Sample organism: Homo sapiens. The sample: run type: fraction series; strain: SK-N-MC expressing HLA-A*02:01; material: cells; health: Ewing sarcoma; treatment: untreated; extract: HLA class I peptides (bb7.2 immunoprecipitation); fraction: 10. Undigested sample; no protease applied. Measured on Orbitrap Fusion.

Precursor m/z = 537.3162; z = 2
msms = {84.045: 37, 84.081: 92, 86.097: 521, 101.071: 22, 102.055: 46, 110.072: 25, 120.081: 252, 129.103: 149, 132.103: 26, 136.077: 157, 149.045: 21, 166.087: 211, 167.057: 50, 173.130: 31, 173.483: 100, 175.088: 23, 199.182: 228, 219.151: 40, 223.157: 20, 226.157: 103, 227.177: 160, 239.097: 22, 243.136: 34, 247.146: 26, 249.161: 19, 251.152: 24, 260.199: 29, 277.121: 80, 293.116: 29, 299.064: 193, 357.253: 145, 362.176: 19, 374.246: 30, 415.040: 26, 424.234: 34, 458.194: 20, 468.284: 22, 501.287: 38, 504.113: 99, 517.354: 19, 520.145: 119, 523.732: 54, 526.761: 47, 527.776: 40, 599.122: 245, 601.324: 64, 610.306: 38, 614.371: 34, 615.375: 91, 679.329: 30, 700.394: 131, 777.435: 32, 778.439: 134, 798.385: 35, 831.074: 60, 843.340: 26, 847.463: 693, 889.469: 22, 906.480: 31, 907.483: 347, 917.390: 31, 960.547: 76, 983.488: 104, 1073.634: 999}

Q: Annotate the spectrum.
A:
imm E-H2O	84.045
imm K-NH3	84.081
imm L/I	86.097
imm E	102.055
imm F	120.081
y1	132.103
a2	199.182
b2	227.177
y2	260.199
y3	357.253
internal FVD	362.176
b3	374.246
y7^2	424.234
y4-H2O	468.284
y5	601.324
y6	700.394
y7	847.463
y8	960.547
precursor	1073.634

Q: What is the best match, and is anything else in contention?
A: {"LLFVDEPKL": 0.99}

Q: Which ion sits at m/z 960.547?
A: The peak at m/z 960.547 is assigned to y8, which represents the last 8 residues (LFVDEPKL), charge 1+.

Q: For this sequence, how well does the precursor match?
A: theoretical_mz=537.3157; error=+0.9 ppm.

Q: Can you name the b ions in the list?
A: b2 and b3.